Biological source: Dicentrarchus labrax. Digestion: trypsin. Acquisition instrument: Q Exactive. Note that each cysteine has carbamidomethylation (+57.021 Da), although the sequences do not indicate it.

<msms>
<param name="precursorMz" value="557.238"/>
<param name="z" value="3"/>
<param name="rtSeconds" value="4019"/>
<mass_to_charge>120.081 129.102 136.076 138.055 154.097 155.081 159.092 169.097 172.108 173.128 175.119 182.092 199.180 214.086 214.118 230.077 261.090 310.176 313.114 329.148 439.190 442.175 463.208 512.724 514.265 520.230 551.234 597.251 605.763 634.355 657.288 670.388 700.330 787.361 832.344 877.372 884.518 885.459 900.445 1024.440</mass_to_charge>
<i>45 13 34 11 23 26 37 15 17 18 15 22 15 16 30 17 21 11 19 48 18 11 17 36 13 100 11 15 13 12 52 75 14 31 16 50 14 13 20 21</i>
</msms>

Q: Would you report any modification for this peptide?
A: The answer is no.

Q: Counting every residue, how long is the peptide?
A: Length: 14 residues.

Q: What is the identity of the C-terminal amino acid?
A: R, that is, arginine.

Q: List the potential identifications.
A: QAMEWFGYHGGACR [0.99]

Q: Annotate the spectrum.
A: 175.119 (y1), 463.208 (y4), 520.230 (y5), 657.288 (y6), 329.148 (y6²⁺), 877.372 (y8), 439.190 (y8²⁺), 1024.440 (y9), 512.724 (y9²⁺), 605.763 (y10²⁺), 597.251 (y10-NH3²⁺), 182.092 (b2-H2O), 442.175 (b4-H2O), 832.344 (b7-H2O), 172.108 (a2), 551.234 (parent-H2O³⁺), 261.090 (internal ME), 120.081 (imm. F), 136.076 (imm. Y), 159.092 (imm. W)

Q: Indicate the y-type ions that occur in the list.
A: y1, y4, y5, y6, y8, y9 and y10.

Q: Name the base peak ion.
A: m/z 520.230 corresponds to y5, i.e. the last 5 residues (GGACR), charge 1+.

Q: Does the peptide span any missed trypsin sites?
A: There are none.